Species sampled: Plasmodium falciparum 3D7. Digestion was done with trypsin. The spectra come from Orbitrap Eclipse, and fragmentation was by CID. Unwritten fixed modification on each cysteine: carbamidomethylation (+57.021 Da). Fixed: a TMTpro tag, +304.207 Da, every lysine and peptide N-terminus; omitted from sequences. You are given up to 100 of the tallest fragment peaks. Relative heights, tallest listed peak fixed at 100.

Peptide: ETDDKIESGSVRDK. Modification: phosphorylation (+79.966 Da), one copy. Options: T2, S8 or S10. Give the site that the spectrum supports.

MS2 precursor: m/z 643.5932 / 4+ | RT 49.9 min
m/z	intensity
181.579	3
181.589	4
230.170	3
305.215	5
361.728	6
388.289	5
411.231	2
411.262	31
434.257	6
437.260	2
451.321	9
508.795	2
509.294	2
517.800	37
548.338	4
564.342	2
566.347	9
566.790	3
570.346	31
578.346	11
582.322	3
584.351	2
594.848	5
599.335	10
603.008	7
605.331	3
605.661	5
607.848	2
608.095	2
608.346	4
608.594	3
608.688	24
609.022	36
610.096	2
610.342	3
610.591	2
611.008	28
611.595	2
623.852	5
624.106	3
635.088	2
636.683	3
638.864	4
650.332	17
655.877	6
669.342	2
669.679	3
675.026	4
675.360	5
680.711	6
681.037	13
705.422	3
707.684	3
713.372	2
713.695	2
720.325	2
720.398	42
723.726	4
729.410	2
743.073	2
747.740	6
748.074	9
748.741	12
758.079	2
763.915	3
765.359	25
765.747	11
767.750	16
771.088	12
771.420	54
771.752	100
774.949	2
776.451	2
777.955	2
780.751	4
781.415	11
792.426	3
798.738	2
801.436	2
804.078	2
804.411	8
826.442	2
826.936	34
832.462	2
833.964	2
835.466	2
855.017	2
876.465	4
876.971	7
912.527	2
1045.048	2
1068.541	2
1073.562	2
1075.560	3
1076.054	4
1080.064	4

S10, not S8, is consistent with b8^2 at 763.915 and b9^2 at 792.426. b3 at 650.332, b7^2 at 720.398 and b4 at 765.359 can be explained by S10 but not by T2. S10 bears the modification, and the peptide is ETDDKIESGS[Phospho]VRDK.

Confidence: firm
Marked peaks:
- 451.321: y1
- 566.347: y2
- 361.728: y3^2
- 411.262: y4^2
- 566.790: y7^2
- 603.008: y10^3
- 713.372: y13^3
- 434.257: b1
- 650.332: b3
- 765.359: b4
- 599.335: b5^2
- 655.877: b6^2
- 720.398: b7^2
- 763.915: b8^2
- 792.426: b9^2
- 669.342: b12^3
- 707.684: b13^3
- 548.338: y2-H2O
- 705.422: y3-NH3
- 517.800: y7-H3PO4^2
- 582.322: y8-H3PO4^2
- 638.864: y9-H3PO4^2
- 855.017: y10-H3PO4^2
- 912.527: y11-H3PO4^2
- 826.936: b10-H3PO4^2
- 876.465: b11-H3PO4^2
- 776.451: internal-DDKI
- 305.215: cleaved tag
- 669.679: b12^3 isotope
- 876.971: b11-H3PO4^2 isotope